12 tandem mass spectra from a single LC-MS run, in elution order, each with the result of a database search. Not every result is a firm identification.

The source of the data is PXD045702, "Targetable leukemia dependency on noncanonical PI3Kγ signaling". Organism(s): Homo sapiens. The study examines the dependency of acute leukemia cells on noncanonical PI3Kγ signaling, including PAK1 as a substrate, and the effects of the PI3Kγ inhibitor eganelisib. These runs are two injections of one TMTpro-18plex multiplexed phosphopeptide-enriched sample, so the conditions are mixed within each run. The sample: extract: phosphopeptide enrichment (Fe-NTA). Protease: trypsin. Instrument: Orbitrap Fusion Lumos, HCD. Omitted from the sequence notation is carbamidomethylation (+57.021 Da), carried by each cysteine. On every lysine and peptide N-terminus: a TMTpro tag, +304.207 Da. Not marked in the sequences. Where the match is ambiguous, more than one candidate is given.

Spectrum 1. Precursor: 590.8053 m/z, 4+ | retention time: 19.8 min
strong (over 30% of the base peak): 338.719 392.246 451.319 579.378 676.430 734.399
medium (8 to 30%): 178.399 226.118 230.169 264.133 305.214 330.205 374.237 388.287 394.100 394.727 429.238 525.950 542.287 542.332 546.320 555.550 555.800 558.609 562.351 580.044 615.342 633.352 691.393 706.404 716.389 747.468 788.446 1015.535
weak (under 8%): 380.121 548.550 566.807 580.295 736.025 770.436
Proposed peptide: SPGSTPTT(ph)PTSSQAPQK, probability 50% or SPGST(ph)PTTPTSSQAPQK, probability 15% or SPGSTPT(ph)TPTSSQAPQK, probability 10% or SPGSTPTTPTS(ph)SQAPQK, probability 10%
Interpreted peaks under the best match:
y(1) +K: 451.319
y(2) +Q: 579.378
y(3) +P: 676.430
y(3)++: 338.719
y(4) +A: 747.468
y(4)++: 374.237
b(1) +S: 392.246
b(3) +PG: 546.320
b(4) +S: 633.352
b(5) +T: 734.399
y(2)-NH3: 562.351
y(3)-NH3++: 330.205
b(4)-H2O: 615.342
b(5)-H2O: 716.389
b(8)-H3PO4: 1015.535
a(5): 706.404
int(PQ): 226.118
int(PTT(ph)): 380.121
tag ion: 305.214

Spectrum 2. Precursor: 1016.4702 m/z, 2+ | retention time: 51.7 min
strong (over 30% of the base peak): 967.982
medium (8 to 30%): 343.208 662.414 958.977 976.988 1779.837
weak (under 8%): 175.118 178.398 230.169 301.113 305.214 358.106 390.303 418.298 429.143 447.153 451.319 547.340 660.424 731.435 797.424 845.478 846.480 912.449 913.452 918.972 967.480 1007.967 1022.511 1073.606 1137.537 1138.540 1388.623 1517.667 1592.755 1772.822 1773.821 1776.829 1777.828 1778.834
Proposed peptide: LELCSDDQGSLS(ph)PAR, probability 85% or LELCSDDQGS(ph)LSPAR, probability 15%
Bonds covered: 7 of 14
Interpreted peaks under the best match:
y(1) +R: 175.118
y(3) +PA: 343.208
b(1) +L: 418.298
b(2) +E: 547.340
b(3) +L: 660.424
b(6) +CSD: 1022.511
b(7) +D: 1137.537
y(8)-H3PO4: 797.424
y(9)-H3PO4: 912.449
a(1): 390.303
parent-H3PO4++: 967.480
int(DQG): 301.113
tag ion: 305.214
y(9)-H3PO4 M+1: 913.452
b(7) M+1: 1138.540

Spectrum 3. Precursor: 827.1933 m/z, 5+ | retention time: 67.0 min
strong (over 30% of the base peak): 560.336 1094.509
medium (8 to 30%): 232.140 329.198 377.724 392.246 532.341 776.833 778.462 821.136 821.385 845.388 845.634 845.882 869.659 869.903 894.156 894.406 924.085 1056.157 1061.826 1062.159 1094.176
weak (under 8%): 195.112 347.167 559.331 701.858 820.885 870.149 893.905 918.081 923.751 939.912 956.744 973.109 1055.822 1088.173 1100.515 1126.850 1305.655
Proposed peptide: SPAPPPPAVFPAARPEPGDGLSS(ph)PAGGSYETGDRDDGR, probability 55% or SPAPPPPAVFPAARPEPGDGLS(ph)SPAGGSYETGDRDDGR, probability 5%
Interpreted peaks under the best match:
y(2) +GR: 232.140
y(3) +D: 347.167
y(15)++: 776.833
b(1) +S: 392.246
b(3) +PA: 560.336
y(19)-H3PO4++: 939.912
a(3): 532.341
int(PP): 195.112

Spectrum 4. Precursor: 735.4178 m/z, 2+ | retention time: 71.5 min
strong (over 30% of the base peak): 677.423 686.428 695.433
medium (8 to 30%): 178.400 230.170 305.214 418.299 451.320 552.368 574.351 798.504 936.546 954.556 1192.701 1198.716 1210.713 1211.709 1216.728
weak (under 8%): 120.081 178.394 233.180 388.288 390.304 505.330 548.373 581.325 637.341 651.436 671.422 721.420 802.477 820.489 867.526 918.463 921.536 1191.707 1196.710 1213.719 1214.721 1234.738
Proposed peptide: LSS(ph)FVTK, probability 99%
Bonds covered: 6 of 6
Interpreted peaks:
y(1) +K: 451.320
y(2) +T: 552.368
y(3) +V: 651.436
y(4) +F: 798.504
b(1) +L: 418.299
b(2) +S: 505.330
b(5) +S(ph)FV: 918.463
y(5)-H3PO4: 867.526
y(6)-H3PO4: 954.556
b(3)-H3PO4: 574.351
b(4)-H3PO4: 721.420
b(5)-H3PO4: 820.489
b(6)-H3PO4: 921.536
a(1): 390.304
parent-H3PO4++: 686.428
Imm-F: 120.081
tag ion: 305.214

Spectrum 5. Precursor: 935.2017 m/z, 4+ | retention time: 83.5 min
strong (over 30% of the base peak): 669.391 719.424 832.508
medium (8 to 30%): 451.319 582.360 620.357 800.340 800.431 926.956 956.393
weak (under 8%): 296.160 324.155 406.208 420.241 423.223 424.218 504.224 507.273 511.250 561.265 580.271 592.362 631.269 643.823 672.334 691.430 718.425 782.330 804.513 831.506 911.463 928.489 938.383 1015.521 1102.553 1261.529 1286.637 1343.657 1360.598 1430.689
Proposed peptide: DSLVLPPTQSSSDSS(ph)PPEVSGPSSSQMSMK, probability 45% or DSLVLPPTQSS(ph)SDSSPPEVSGPSSSQMSMK, probability 15% or DSLVLPPTQSSS(ph)DSSPPEVSGPSSSQMSMK, probability 10% or DSLVLPPTQS(ph)SSDSSPPEVSGPSSSQMSMK, probability 10%
Interpreted peaks under the best match:
y(1) +K: 451.319
y(2) +M: 582.360
y(3) +S: 669.391
y(4) +M: 800.431
y(5) +Q: 928.489
y(6) +S: 1015.521
y(7) +S: 1102.553
y(9) +PS: 1286.637
y(9)++: 643.823
y(10) +G: 1343.657
y(10)++: 672.334
y(11) +S: 1430.689
y(15)++: 926.956
b(1) +D: 420.241
b(2) +S: 507.273
b(3) +L: 620.357
b(4) +V: 719.424
b(5) +L: 832.508
y(5)-NH3: 911.463
a(3): 592.362
a(4): 691.430
a(5): 804.513
int(PPT): 296.160
int(PPE): 324.155
int(PPEV): 423.223
int(PPTQ): 424.218
int(PPTQS): 511.250

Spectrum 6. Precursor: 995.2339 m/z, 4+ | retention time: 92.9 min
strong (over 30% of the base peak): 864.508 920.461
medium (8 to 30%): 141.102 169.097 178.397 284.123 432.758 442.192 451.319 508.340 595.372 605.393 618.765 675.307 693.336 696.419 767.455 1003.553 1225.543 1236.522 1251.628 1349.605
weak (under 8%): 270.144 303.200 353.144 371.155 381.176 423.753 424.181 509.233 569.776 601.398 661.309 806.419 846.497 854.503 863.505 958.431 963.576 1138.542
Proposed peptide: FHTS(ph)TYDLPGPEGAGPFEASQPADSAVPATSGK, probability 45% or FHT(ph)STYDLPGPEGAGPFEASQPADSAVPATSGK, probability 25% or FHTST(ph)YDLPGPEGAGPFEASQPADSAVPATSGK, probability 20%
Interpreted peaks under the best match:
y(1) +K: 451.319
y(2) +G: 508.340
y(3) +S: 595.372
y(4) +T: 696.419
y(5) +A: 767.455
y(6) +P: 864.508
y(6)++: 432.758
y(7) +V: 963.576
b(5): 958.431
b(7) +YD: 1236.522
b(7)++: 618.765
b(8) +L: 1349.605
b(8)++: 675.307
y(6)-H2O: 846.497
y(6)-H2O++: 423.753
b(7)-H3PO4: 1138.542
b(7)-H3PO4++: 569.776
b(8)-H3PO4: 1251.628
int(PA-CO): 141.102
int(PA): 169.097
int(PAT): 270.144
int(GPE): 284.123
int(PADS): 371.155
int(PGPE): 381.176
int(PADSA): 442.192
int(PGPEGA): 509.233

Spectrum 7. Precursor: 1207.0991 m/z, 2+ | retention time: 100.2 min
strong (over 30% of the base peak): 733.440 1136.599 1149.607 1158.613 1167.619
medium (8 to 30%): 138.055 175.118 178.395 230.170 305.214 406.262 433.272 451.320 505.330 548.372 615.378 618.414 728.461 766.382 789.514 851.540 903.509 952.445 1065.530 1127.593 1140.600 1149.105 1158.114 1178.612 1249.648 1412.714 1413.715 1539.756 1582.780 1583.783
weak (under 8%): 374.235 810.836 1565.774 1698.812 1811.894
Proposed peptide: TVLDTS(ph)YALIGETVNNYR, probability 70% or TVLDT(ph)SYALIGETVNNYR, probability 25%
Interpreted peaks under the best match:
y(1) +R: 175.118
y(6): 766.382
y(8) +GE: 952.445
y(9) +I: 1065.530
y(10) +L: 1178.612
y(11) +A: 1249.648
y(12) +Y: 1412.714
b(1) +T: 406.262
b(2) +V: 505.330
b(3) +L: 618.414
b(4) +D: 733.440
y(14)-H3PO4: 1582.780
b(6)-H3PO4: 903.509
parent-H3PO4++: 1158.114
tag ion: 305.214
y(12) M+1: 1413.715
y(14)-H3PO4 M+1: 1583.783

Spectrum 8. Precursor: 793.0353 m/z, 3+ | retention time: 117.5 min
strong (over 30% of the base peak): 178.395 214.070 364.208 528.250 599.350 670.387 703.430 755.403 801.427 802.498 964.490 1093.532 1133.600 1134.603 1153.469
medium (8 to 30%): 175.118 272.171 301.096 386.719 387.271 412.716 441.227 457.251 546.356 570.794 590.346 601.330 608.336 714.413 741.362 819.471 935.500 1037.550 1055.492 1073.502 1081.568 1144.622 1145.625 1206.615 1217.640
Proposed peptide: AYS(ph)FCGTIEYMAPDIVR, probability 99%
Bonds covered: 8 of 16
Interpreted peaks:
y(1) +R: 175.118
y(3) +IV: 387.271
y(5) +PD: 599.350
y(6) +A: 670.387
y(7) +M: 801.427
y(8) +Y: 964.490
y(9) +E: 1093.532
y(10) +I: 1206.615
b(3)-H3PO4: 608.336
b(4)-H3PO4: 755.403
b(7)-H3PO4: 1073.502
b(7)-H2O: 1153.469

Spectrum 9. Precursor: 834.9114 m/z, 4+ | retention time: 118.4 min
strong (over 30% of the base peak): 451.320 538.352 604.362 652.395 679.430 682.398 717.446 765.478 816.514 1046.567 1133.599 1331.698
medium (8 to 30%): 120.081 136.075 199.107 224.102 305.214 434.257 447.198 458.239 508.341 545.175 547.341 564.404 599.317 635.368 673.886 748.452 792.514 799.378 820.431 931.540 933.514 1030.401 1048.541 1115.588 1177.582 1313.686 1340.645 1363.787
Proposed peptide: ELGLVDDSPTPGS(ph)PGS(ph)PPSGFLLNSK, probability 90%
Bonds covered: 14 of 25
Interpreted peaks:
y(1) +K: 451.320
y(2) +S: 538.352
y(3) +N: 652.395
y(4) +L: 765.478
y(10): 1363.787
y(10)++: 682.398
b(1) +E: 434.257
b(2) +L: 547.341
b(3) +G: 604.362
b(4) +L: 717.446
b(5) +V: 816.514
b(6) +D: 931.540
b(7) +D: 1046.567
b(8) +S: 1133.599
b(10) +PT: 1331.698
y(3)-NH3: 635.368
y(4)-NH3: 748.452
y(10)-NH3++: 673.886
b(8)-H2O: 1115.588
b(10)-H2O: 1313.686
int(PT): 199.107
int(PPSGFL): 599.317
Imm-F: 120.081
tag ion: 305.214

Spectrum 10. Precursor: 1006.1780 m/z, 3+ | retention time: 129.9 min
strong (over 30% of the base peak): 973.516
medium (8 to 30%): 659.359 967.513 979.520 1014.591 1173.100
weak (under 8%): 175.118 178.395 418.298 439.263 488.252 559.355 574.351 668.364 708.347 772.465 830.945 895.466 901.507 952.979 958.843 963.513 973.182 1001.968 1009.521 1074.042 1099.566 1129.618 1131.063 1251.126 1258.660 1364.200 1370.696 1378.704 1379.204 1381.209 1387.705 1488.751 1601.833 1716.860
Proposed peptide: ISS(ph)FRPVEDITEEDLENVAITVR, probability 75% or IS(ph)SFRPVEDITEEDLENVAITVR, probability 25%
Interpreted peaks under the best match:
y(1) +R: 175.118
y(5): 559.355
y(7) +NV: 772.465
y(8) +E: 901.507
y(9) +L: 1014.591
y(10) +D: 1129.618
y(11) +E: 1258.660
y(12) +E: 1387.705
y(13) +T: 1488.751
y(14) +I: 1601.833
y(15) +D: 1716.860
y(19)++: 1099.566
y(20)++ +F: 1173.100
b(1) +I: 418.298
b(5)++: 488.252
b(9)++: 708.347
b(14)++: 1001.968
y(22)-H3PO4++: 1251.126
b(3)-H3PO4: 574.351
b(5)-H3PO4++: 439.263
b(9)-H3PO4++: 659.359
b(12)-H3PO4++: 830.945
b(13)-H3PO4++: 895.466
b(14)-H3PO4++: 952.979
b(15)-H3PO4++: 1009.521
b(16)-H3PO4++: 1074.042
b(17)-H3PO4++: 1131.063
parent-H3PO4+++: 973.516

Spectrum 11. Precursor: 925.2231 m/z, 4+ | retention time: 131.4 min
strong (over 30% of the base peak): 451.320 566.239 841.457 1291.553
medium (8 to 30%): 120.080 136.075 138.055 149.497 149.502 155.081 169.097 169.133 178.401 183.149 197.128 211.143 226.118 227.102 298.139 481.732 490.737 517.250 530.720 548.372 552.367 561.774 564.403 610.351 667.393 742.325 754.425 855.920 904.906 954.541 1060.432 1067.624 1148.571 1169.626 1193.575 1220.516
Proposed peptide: SMS(ph)ETGTAAAPGVSSELLSVAAQTLLSSDTK, probability 40% or S(ph)MSETGTAAAPGVSSELLSVAAQTLLSSDTK, probability 25% or SMSET(ph)GTAAAPGVSSELLSVAAQTLLSSDTK, probability 20%
Interpreted peaks under the best match:
y(1) +K: 451.320
y(2) +T: 552.367
y(3) +D: 667.393
y(4) +S: 754.425
y(5) +S: 841.457
y(6) +L: 954.541
y(7) +L: 1067.624
b(9): 1220.516
b(10) +A: 1291.553
b(7)-H2O: 1060.432
b(10)-H3PO4: 1193.575
int(PG): 155.081
int(AP): 169.097
int(APG): 226.118

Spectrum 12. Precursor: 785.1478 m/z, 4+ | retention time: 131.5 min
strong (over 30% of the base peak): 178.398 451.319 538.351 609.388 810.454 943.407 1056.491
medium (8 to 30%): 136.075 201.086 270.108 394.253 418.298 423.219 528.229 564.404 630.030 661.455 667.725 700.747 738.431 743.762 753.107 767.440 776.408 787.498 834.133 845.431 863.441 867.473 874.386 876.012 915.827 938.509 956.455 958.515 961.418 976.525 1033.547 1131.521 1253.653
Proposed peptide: LSS(ph)SDSIGPDVTDILSDIAEEASK, probability 45% or LS(ph)SSDSIGPDVTDILSDIAEEASK, probability 35% or LSSS(ph)DSIGPDVTDILSDIAEEASK, probability 20%
Interpreted peaks under the best match:
y(1) +K: 451.319
y(2) +S: 538.351
y(3) +A: 609.388
y(4) +E: 738.431
y(5) +E: 867.473
y(6) +A: 938.509
y(9) +SDI: 1253.653
b(1) +L: 418.298
b(5): 874.386
b(6) +S: 961.418
b(8) +IG: 1131.521
b(5)-H3PO4: 776.408
b(6)-H3PO4: 863.441
b(6)-H2O: 943.407
b(7)-H3PO4: 976.525
b(7)-H2O: 1056.491
b(8)-H3PO4: 1033.547
int(AE): 201.086
int(GPD): 270.108
int(PDVTD): 528.229